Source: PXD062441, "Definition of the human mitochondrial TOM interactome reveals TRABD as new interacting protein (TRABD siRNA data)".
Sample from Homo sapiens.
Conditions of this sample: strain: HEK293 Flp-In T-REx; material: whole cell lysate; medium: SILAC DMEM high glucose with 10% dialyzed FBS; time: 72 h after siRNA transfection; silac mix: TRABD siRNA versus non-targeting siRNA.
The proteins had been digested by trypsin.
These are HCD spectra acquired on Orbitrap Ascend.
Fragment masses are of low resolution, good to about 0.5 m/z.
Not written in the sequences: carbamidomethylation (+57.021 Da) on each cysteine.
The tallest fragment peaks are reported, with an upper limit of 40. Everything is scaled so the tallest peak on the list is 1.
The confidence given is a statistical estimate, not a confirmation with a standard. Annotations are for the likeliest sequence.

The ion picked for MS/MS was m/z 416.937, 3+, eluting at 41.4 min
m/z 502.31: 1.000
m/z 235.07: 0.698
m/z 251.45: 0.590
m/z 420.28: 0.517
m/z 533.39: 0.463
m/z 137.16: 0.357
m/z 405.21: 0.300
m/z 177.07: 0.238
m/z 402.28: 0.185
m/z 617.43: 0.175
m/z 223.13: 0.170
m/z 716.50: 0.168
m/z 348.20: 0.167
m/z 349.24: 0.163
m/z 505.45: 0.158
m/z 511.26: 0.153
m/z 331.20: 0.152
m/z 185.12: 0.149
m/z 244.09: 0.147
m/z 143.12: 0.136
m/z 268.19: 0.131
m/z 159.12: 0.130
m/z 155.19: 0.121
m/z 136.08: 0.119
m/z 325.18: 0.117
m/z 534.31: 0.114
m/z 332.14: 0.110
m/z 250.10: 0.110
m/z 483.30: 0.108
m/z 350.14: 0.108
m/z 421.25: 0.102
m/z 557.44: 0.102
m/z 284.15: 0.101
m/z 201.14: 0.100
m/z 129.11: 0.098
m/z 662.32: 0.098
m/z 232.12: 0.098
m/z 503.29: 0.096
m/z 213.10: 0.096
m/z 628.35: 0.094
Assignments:
- y4, 502.31
- b4, 420.28
- b5, 533.39
- y1-18, 137.16
- y3, 405.21
- b4-18, 402.28
- y5, 617.43
- y6, 716.50
- b3-18, 331.20
- y2, 268.19
- y1, 155.19
- b5 13C, 534.31
- b2 or y2-18, 250.10
- b4 13C, 421.25
- y4 13C, 503.29
Likeliest peptide: K(+8)LVAIVDPHIK(+8), confident
Modified residues: a heavy SILAC label on K1 and a heavy SILAC label on K11
Monoisotopic mass: 1247.7936 Da
Explained intensity: 48%
Bonds covered: 7 of 10
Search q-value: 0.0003
Order taken from the database: K1-A4